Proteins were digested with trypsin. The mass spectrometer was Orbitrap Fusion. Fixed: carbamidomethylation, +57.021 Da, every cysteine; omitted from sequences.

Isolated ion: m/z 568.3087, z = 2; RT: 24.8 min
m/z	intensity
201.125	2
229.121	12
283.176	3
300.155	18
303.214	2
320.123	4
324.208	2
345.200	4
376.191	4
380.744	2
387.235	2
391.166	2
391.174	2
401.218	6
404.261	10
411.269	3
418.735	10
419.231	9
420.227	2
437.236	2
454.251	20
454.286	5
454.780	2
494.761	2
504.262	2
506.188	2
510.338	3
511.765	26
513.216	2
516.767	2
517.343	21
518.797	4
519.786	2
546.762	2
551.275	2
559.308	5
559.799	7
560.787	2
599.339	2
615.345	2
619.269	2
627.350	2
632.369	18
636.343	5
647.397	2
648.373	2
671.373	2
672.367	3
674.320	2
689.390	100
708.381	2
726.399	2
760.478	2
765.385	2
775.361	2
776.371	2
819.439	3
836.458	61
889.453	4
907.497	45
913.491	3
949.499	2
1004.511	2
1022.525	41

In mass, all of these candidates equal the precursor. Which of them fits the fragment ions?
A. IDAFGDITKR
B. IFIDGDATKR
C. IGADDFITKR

A. Matched fragment ions of the b and y series: 15 for A, 4 for B and 6 for C.

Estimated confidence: confident, 99%
Assignments: [(201.13, "a2"), (229.12, "b2"), (300.16, "b3"), (303.21, "y2"), (320.12, "internal-FGD"), (345.20, "y6++"), (387.24, "y3-NH3"), (404.26, "y3"), (418.74, "y7++"), (454.25, "y8++"), (511.77, "y9++"), (517.34, "y4"), (559.31, "precursor-H2O++"), (559.80, "precursor-NH3++"), (615.35, "y5-NH3"), (619.27, "b6"), (632.37, "y5"), (671.37, "y6-H2O"), (672.37, "y6-NH3"), (689.39, "y6"), (819.44, "y7-NH3"), (836.46, "y7"), (907.50, "y8"), (1004.51, "y9-H2O"), (1022.53, "y9")]